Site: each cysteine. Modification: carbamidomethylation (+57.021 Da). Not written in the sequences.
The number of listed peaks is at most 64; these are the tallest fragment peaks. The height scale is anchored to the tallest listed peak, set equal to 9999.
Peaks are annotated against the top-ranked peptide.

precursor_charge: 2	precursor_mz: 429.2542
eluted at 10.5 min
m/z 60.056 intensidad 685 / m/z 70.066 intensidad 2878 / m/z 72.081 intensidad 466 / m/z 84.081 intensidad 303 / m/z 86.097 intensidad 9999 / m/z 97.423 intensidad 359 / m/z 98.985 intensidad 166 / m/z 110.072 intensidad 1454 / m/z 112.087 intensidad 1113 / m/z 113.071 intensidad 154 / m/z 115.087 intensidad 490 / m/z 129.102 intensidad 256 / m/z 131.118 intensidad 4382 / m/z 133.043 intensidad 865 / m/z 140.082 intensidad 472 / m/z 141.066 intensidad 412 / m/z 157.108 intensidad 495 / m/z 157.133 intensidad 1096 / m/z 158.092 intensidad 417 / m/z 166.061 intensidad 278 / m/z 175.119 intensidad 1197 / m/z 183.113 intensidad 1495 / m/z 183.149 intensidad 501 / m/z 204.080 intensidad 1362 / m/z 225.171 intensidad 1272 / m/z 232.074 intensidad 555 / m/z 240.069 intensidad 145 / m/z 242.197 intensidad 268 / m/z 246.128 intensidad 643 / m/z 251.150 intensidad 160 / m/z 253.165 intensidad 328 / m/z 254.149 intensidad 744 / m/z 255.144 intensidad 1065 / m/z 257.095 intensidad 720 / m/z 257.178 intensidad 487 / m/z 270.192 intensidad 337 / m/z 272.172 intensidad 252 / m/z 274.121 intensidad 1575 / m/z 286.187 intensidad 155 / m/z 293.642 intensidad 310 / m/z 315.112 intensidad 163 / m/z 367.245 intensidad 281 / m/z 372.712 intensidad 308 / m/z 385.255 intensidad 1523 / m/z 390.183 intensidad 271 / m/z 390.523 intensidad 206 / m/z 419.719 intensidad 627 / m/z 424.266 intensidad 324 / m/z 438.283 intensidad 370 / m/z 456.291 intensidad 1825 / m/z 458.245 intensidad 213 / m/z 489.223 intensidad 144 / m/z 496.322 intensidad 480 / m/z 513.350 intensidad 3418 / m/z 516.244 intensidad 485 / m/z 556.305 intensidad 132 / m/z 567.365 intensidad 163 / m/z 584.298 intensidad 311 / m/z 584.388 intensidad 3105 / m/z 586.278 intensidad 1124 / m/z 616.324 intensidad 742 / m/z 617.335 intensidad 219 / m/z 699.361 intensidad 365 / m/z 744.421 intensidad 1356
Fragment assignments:
y4: 513.350
y4++: 257.178
y5 +A: 584.388
y6 +C: 744.421
y6++: 372.712
b2 +LC: 274.121
y1-H2O: 129.102
y2-NH3: 286.187
y4-NH3: 496.322
y5-NH3: 567.365
a2: 246.128
int(CA-CO): 204.080
int(CA): 232.074
int(LR-CO): 242.197
int(LR): 270.192
int(PLR): 367.245
int(APLR): 438.283
P immonium: 70.066
K-NH3 immonium: 84.081
L/I immonium: 86.097
R-NH3 immonium: 112.087
C(cam) immonium: 133.043
Candidates, best first:
  LCAPLRK: 0.85
Mods: only the fixed ones
Elemental formula: C37H68N12O9S
Monoisotopic mass: 856.4953 Da
Cleavages seen: 3 of 6
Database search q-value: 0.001
Organism: Homo sapiens
Precursor neutral mass: 856.494 Da
Residues whose order the peaks leave open: P4-K7

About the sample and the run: The sample originates from Homo sapiens. The digesting enzyme was trypsin. Note that the data were acquired on Q Exactive with HCD fragmentation.